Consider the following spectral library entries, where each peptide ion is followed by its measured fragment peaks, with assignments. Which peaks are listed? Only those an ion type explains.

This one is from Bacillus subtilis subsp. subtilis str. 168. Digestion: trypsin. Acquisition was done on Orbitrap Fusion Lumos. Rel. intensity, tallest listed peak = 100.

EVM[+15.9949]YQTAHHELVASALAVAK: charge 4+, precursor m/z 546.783
129.102 15 y1-H2O
136.076 13 Y immonium
147.113 19 y1
159.076 17 int(AS)
200.139 13 y2-H2O
201.123 21 a2
218.150 34 y2
251.173 36 y5++
317.218 46 y3
358.143 44 b3-H2O
365.726 17 y8++
388.256 100 y4
501.340 65 y5
542.279 20 parent-H2O++++
542.533 29 parent-H2O++++ 13C
572.377 47 y6
612.759 25 b10-H2O++
613.260 34 b10-H2O++ 13C
621.764 29 b10++
659.409 71 y7
669.301 71 b11-H2O++
678.306 49 b11++
718.836 59 b12-H2O++
719.337 65 b12-H2O++ 13C
727.840 29 b12++
728.344 34 b12++ 13C
730.446 49 y8
754.354 43 b13-H2O++
797.870 39 b14-H2O++
798.371 47 b14-H2O++ 13C
806.874 18 b14++
833.388 54 b15-H2O++
842.393 20 b15++
Estimated probability: 99%

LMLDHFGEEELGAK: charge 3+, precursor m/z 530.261
120.081 4 F immonium
129.102 6 y1-H2O
130.086 3 y1-NH3
147.113 5 y1
200.139 4 y2-H2O
215.139 6 int(EL-CO)
217.137 51 a2
218.150 4 y2
243.134 7 int(EL)
245.132 18 b2
275.171 9 y3
366.177 7 int(LDH)
388.255 7 y4
513.246 5 int(LDHF)
517.299 4 y5
558.769 29 y10++
607.279 4 y11-H2O++
616.283 13 y11++
616.784 14 y11++ 13C
663.820 19 y12-H2O++
672.825 100 y12++
738.345 60 y13++
775.383 5 y7
832.404 16 y8
979.473 15 y9
Estimated probability: 99%

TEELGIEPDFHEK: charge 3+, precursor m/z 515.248
129.102 4 y1-H2O
143.118 15 int(LG-CO)
171.113 6 int(LG)
203.103 44 a2
213.087 8 b2-H2O
215.139 12 int(EL-CO)
231.097 51 b2
243.134 4 int(EL)
300.156 8 int(ELG)
360.140 12 b3
377.680 5 y6-H2O++
386.685 65 y6++
413.214 5 y3
442.201 21 y7-H2O++
473.225 4 b4
509.245 7 parent-H2O+++
512.235 10 b5-H2O
530.246 20 b5
536.260 27 y9++
560.282 13 y4
592.802 12 y10++
615.336 5 a6
626.256 8 int(PDFHE)
643.330 13 b6
648.318 14 y11-H2O++
657.323 29 y11++
772.363 100 parent++
883.395 7 y7-H2O
901.406 22 y7
1071.512 11 y9
Estimated probability: 99%